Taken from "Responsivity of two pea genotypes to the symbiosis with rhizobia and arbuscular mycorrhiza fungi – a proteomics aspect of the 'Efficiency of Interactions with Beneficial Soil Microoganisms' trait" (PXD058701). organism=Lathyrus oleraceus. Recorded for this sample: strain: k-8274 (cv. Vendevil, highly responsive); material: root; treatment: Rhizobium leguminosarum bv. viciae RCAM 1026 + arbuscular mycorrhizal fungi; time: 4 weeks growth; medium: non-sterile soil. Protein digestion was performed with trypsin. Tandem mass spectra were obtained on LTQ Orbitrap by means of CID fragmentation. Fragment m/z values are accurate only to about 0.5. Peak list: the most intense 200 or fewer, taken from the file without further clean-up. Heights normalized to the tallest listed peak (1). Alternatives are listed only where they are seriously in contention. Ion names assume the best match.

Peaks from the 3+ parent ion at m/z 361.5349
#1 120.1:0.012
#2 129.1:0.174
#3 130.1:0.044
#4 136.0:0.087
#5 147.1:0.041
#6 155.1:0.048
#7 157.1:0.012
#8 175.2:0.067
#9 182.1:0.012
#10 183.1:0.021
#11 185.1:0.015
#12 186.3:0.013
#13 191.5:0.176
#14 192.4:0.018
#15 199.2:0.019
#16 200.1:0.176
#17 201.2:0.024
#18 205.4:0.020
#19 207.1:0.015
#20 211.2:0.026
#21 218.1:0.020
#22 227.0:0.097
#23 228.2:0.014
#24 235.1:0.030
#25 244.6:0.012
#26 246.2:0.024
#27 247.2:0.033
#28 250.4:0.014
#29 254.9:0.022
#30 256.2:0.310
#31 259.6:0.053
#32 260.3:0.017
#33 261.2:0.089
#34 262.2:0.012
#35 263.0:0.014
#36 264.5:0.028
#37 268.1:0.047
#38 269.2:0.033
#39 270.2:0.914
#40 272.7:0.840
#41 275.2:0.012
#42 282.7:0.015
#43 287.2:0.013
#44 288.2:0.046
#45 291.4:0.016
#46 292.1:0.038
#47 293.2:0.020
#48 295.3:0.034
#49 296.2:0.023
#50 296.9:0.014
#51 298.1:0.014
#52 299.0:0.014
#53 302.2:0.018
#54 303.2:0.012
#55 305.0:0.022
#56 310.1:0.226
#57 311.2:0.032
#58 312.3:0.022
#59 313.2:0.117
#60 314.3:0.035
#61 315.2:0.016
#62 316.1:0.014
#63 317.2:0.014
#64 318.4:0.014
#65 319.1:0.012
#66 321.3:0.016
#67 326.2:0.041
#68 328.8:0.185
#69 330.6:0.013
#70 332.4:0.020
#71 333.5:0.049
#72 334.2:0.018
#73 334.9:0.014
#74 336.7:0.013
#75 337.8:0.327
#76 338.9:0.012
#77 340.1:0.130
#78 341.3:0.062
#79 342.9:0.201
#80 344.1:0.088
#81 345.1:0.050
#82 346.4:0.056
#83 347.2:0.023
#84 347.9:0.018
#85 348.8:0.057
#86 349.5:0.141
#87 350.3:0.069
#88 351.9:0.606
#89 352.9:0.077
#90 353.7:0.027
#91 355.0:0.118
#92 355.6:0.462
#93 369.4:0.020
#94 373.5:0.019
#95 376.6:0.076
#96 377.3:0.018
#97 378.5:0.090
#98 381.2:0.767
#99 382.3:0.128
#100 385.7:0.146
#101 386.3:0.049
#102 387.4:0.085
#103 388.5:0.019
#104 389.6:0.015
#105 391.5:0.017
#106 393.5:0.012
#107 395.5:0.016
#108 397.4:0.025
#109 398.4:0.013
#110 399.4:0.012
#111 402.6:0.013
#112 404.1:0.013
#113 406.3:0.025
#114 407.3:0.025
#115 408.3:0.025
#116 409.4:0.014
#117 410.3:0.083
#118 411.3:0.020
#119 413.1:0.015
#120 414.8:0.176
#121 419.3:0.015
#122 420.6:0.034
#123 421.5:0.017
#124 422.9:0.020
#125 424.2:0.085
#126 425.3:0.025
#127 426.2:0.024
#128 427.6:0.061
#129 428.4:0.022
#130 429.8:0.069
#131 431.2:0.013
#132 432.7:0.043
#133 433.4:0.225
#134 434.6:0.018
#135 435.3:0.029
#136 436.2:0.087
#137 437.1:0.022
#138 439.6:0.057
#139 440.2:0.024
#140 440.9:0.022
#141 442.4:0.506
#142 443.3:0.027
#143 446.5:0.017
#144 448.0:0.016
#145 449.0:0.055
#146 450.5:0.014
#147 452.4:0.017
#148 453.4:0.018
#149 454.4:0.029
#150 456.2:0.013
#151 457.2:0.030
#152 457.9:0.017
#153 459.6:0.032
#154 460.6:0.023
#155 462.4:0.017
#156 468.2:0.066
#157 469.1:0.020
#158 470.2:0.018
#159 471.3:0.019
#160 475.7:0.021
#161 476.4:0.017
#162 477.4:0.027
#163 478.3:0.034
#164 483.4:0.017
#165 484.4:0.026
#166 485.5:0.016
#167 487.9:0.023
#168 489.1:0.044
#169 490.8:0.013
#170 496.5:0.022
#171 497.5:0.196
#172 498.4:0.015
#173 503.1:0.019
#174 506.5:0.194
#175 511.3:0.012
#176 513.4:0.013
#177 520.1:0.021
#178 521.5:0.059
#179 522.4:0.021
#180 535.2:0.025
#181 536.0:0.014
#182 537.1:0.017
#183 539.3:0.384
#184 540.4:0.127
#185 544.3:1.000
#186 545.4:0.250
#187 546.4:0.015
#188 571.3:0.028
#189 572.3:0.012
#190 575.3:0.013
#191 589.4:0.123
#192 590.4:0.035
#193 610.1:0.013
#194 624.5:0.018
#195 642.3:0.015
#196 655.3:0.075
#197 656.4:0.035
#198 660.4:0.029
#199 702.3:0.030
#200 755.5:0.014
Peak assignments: 544.3 [y4], 270.2 [b5^2], 272.7 [y4^2], 381.2 [y3], 351.9 [b6^2], 442.4 [y7^2], 355.6 [p-H2O^3], 539.3 [b5], 545.4 [y4 isotope], 310.1 [y2], 433.4 [y7-H2O^2], 342.9 [b6-H2O^2], 506.5 [y8^2], 200.1 [b2], 129.1 [y1-H2O], 385.7 [y6^2], 382.3 [y3 isotope], 540.4 [b5 isotope], 313.2 [b3], 261.2 [b5-H2O^2], 136.0 [immonium Y], 387.4 [b7^2], 410.3 [b4], 147.1 [y1], 702.3 [b6], 411.3 [b4 isotope]
Candidate: AKIPEYAYK, probability 99%
Monoisotopic mass: 1081.5808 Da
Mass error: +1.9 ppm
Intensity explained: 55%
Cleavages seen: 8 of 8
Protein: Citrate synthase (KIW84_013593, A0A9D5GYC5)
Position in protein: 152-160
Species: Pisum sativum
Neutral mass: 1081.583 Da